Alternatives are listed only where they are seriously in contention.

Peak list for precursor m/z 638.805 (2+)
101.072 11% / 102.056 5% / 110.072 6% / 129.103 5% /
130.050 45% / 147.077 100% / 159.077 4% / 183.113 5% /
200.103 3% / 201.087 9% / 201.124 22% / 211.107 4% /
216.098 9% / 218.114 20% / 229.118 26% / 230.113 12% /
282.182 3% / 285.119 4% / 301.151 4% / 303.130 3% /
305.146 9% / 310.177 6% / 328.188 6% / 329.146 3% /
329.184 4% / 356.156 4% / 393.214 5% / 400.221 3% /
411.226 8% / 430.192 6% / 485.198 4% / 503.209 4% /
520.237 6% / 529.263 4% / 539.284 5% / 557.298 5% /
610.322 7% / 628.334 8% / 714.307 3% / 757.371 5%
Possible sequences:
#1 EVVTQAQ[+0.9840]SQSAQ (high)
Formula: C51H85N15O23 | Calculated mass: 1275.5943 Da | Intensity explained: 90% | Backbone bonds with an ion: 8 of 11 | Organism: Photorhabdus laumondii | Measured neutral mass: 1275.595 Da | Order taken from the database: E1-V2, T4-Q5, S8-Q9
Annotation:
101.072	immonium Q
102.056	a1
130.050	y1-NH3
147.077	y1
159.077	SA internal
200.103	y2-H2O
201.087	y2-NH3
201.124	a2
211.107	b2-H2O
216.098	SQ internal
218.114	y2
229.118	b2
230.113	TQ internal
285.119	SQS-H2O internal
301.151	TQA internal
303.130	SQS internal
305.146	y3
310.177	b3-H2O
328.188	b3
329.146	QAQ[+0.9840] internal
329.184	VTQ internal
400.221	VTQA internal
411.226	b4-H2O
430.192	TQAQ[+0.9840] internal
503.209	y5-NH3
520.237	y5
539.284	b5-H2O
557.298	b5
610.322	b6-H2O
628.334	b6
757.371	b7

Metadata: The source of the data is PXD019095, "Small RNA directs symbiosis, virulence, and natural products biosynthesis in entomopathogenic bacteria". Species of origin: Photorhabdus laumondii. Enzyme used for proteolysis: trypsin. Acquisition instrument: Q Exactive.